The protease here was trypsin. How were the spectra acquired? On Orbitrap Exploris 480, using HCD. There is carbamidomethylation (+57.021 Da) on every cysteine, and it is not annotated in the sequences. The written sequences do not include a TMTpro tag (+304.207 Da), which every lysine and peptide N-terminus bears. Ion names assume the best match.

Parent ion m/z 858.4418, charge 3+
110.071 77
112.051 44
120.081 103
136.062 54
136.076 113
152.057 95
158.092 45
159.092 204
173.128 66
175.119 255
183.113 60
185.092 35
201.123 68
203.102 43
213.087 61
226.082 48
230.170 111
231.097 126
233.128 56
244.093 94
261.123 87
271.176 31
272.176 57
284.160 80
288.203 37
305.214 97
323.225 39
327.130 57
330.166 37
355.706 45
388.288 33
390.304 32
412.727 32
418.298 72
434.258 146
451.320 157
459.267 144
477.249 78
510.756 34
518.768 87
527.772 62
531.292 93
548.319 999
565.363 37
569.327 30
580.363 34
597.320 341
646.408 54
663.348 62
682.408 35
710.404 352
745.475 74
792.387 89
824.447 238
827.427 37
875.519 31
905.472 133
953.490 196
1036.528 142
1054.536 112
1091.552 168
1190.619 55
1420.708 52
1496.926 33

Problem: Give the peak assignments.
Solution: y1 +R at 175.119, y2 +I at 288.203, y4 +PY at 548.319, y5 +D at 663.348, y6 +E at 792.387, y7 +I at 905.472, y8 +W at 1091.552, y9 +V at 1190.619, y11 +TE at 1420.708, b1 +E at 434.258, b2 +Y at 597.320, b3 +L at 710.404, b4 +N at 824.447, b5 +E at 953.490, b6 +T at 1054.536, y1-NH3 at 158.092, y2-NH3 at 271.176, y4-NH3 at 531.292, b6-H2O at 1036.528, a2 at 569.327, a3 at 682.408, TV-CO internal at 173.128, TV-H2O internal at 183.113, DP-CO internal at 185.092, TV internal at 201.123, ET-CO internal at 203.102, DP internal at 213.087, NE-H2O internal at 226.082, ET internal at 231.097, PY-CO internal at 233.128, NE internal at 244.093, PY internal at 261.123, ETV internal at 330.166, Y immonium at 136.076, W immonium at 159.092, whole tag at 305.214

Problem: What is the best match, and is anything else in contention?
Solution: EYLNETVTEVWIEDPYIR
Est. probability: 99%

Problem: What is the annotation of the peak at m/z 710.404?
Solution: The identity of the m/z 710.404 peak is b3: the first 3 residues (EYL), charge 1+.

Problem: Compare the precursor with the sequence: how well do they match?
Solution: Theoretical m/z 858.4413; mass error +0.5 ppm.

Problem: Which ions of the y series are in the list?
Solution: y1, y2, y4, y5, y6, y7, y8, y9 and y11.

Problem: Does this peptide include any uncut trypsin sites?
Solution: No missed sites.